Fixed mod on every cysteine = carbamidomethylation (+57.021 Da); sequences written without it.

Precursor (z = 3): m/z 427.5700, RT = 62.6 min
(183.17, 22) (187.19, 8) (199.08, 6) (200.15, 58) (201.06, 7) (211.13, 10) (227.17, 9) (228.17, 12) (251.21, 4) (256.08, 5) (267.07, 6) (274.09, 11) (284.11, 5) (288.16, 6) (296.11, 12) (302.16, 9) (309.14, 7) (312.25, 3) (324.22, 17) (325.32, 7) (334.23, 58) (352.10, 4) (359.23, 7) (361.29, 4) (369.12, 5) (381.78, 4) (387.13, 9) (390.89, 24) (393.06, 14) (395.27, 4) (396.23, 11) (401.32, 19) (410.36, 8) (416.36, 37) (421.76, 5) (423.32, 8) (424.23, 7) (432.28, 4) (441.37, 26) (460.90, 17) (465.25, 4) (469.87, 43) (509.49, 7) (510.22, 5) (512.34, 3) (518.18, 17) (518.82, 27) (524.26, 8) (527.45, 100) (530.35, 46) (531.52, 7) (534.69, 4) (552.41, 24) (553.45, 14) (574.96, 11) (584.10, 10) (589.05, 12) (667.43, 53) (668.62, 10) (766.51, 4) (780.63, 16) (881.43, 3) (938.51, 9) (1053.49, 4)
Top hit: LLDGIHGVTAER (highly likely, 95%)
Modifications: none
Formula: C55H93N17O18
Calculated mass: 1279.6884 Da
Intensity explained: 28%
Source protein: Serine/threonine-protein kinase ULK1 (Ulk1, O70405)
Measured neutral mass: 1279.688 Da
Fragment annotation: y(5)²⁺ 288.16 | y(9)²⁺ 469.87 | y(10)²⁺ 527.45 | b(2) 227.17 | b(4)²⁺ 200.15 | b(5) 512.34 | y(10)-H2O²⁺ 518.82 | b(3)-H2O 324.22 | precursor-H2O³⁺ 421.76

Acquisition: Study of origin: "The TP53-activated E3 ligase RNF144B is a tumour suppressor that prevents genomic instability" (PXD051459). The material is from Mus musculus. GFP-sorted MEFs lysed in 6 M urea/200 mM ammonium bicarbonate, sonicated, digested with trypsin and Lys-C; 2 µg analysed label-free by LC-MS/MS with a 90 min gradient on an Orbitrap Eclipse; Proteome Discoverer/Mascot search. Experimental condition: material: oncogene-expressing (E1A, HRas G12V) mouse embryonic fibroblasts; genotype: Rnf144b knockdown (shRNA); medium: DMEM with 10% FBS. Proteins were digested with trypsin. Tandem mass spectra were obtained on Orbitrap Eclipse by means of HCD fragmentation. The fragment scans are low resolution (about ±0.5 m/z).